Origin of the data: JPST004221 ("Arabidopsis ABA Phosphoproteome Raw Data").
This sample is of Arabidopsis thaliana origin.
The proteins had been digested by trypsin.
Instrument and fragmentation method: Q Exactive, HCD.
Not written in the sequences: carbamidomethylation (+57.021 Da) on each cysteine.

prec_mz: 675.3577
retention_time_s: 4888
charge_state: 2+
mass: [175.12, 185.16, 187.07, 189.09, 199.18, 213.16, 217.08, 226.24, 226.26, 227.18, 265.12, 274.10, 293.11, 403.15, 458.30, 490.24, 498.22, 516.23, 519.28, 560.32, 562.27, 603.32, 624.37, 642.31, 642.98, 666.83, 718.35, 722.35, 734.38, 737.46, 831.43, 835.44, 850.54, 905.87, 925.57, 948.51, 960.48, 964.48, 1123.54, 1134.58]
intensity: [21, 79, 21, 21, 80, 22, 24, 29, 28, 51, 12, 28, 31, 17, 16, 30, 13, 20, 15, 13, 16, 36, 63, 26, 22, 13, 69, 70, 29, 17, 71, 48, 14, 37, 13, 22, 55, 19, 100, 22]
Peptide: LLYELDLSNNR
Assignment confidence: 0.99
Could also be: none in contention
Mods: none
Theoretical neutral mass: 1348.6987 Da
Explained intensity: 44%
Cleavages seen: 7 of 10
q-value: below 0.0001
Order not shown by the fragments: S8-N10
Peaks accounted for:
| m/z | ion |
|---|---|
| 1123.54 | y9 |
| 199.18 | a2 |
| 831.43 | y7 |
| 718.35 | y6 |
| 960.48 | y8 |
| 227.18 | b2 |
| 603.32 | y5 |
| 293.11 | int. YE |
| 490.24 | y4 |
| 175.12 | y1 |
| 562.27 | y9++ |
| 519.28 | b4 |
| 265.12 | int. YE-CO |